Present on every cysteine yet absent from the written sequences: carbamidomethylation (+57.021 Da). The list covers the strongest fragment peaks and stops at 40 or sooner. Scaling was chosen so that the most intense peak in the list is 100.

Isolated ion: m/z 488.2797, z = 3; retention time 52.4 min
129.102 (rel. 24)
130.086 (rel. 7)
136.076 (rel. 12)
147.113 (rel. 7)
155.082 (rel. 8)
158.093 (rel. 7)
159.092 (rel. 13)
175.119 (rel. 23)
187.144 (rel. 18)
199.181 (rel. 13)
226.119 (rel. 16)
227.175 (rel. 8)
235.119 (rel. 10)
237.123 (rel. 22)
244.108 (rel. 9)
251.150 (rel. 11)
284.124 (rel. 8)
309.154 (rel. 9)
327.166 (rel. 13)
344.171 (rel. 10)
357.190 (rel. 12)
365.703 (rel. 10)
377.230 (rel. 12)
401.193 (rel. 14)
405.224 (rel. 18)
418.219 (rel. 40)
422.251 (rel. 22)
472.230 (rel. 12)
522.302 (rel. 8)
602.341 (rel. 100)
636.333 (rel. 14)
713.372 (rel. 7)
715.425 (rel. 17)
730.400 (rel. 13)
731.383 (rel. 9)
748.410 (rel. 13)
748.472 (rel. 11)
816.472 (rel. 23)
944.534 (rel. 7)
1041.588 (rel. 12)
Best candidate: [Carbamyl]-KIHPQTIIAGWR
Match confidence: 0.99
Competing matches: -
Theoretical neutral mass: 1461.8205 Da; Matched intensity: 73%; Bonds covered: 7 of 11; Neutral mass: 1461.817 Da
Explained peaks:
129.102 (rel. 24) = ?
130.086 (rel. 7) = ?
136.076 (rel. 12) = ?
147.113 (rel. 7) = ?
155.082 (rel. 8) = ?
158.093 (rel. 7) = y1-NH3
159.092 (rel. 13) = imm(W)
175.119 (rel. 23) = y1
187.144 (rel. 18) = ?
199.181 (rel. 13) = int. II-CO
226.119 (rel. 16) = int. PQ
227.175 (rel. 8) = int. II
235.119 (rel. 10) = int. HP
237.123 (rel. 22) = ?
244.108 (rel. 9) = int. GW
251.150 (rel. 11) = b4-H2O++
284.124 (rel. 8) = ?
309.154 (rel. 9) = int. PQT-H2O
327.166 (rel. 13) = int. PQT
344.171 (rel. 10) = y2-NH3
357.190 (rel. 12) = ?
365.703 (rel. 10) = b6-H2O++
377.230 (rel. 12) = ?
401.193 (rel. 14) = y3-NH3
405.224 (rel. 18) = b3-NH3
418.219 (rel. 40) = y3
422.251 (rel. 22) = b3
472.230 (rel. 12) = y4-NH3
522.302 (rel. 8) = ?
602.341 (rel. 100) = y5
636.333 (rel. 14) = ?
713.372 (rel. 7) = ?
715.425 (rel. 17) = y6
730.400 (rel. 13) = b6-H2O
731.383 (rel. 9) = b6-NH3
748.410 (rel. 13) = b6
748.472 (rel. 11) = ?
816.472 (rel. 23) = y7
944.534 (rel. 7) = y8
1041.588 (rel. 12) = y9

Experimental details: The analysed material came from Homo sapiens. Cleavage enzyme: trypsin. Fragmentation by HCD.